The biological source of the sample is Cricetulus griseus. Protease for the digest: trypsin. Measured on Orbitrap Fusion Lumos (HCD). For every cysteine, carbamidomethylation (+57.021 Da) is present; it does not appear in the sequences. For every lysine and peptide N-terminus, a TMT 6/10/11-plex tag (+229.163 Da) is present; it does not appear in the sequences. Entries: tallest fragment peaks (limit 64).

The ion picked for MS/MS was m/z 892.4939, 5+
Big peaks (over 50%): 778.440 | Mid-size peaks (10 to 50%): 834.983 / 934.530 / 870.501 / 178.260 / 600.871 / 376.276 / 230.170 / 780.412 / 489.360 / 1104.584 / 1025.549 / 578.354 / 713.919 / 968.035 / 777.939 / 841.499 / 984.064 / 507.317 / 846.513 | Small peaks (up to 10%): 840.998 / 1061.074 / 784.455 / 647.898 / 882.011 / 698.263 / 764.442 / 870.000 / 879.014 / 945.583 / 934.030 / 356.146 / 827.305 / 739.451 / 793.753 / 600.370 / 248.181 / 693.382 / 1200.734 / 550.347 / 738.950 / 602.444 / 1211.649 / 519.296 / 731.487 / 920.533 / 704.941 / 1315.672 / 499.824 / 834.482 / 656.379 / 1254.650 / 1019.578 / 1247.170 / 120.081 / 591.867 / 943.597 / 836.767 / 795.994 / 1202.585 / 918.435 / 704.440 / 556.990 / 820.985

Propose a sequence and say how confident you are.
QSKPVTTPEEIAQVATISANGDKDIGNIISDAMK
Conf.: 98%

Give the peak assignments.
| m/z | ion |
|---|---|
| 230.170 | cleaved tag |
| 356.146 | int(PEE) |
| 376.276 | y1+ |
| 499.824 | b5++ |
| 507.317 | y2+ |
| 550.347 | b6++ |
| 578.354 | y3+ |
| 591.867 | b7-H2O++ |
| 600.871 | b7++ |
| 693.382 | y4+ |
| 713.919 | b9++ |
| 778.440 | b10++ |
| 780.412 | y5+ |
| 834.983 | b11++ |
| 870.501 | b12++ |
| 882.011 | y12++ |
| 934.530 | b13++ |
| 968.035 | y14++ |
| 984.064 | b14++ |
| 1019.578 | b15++ |
| 1200.734 | b7+ |

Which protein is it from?
60 kDa heat shock protein, mitochondrial (HSPD1, P18687), residues 158 to 191 (shared; other genes: 2).

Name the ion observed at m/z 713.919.
The m/z 713.919 peak is b9++, meaning the first 9 residues (QSKPVTTPE), charge 2+.

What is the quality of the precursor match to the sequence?
-3.8 ppm, based on a calculated m/z of 892.4973.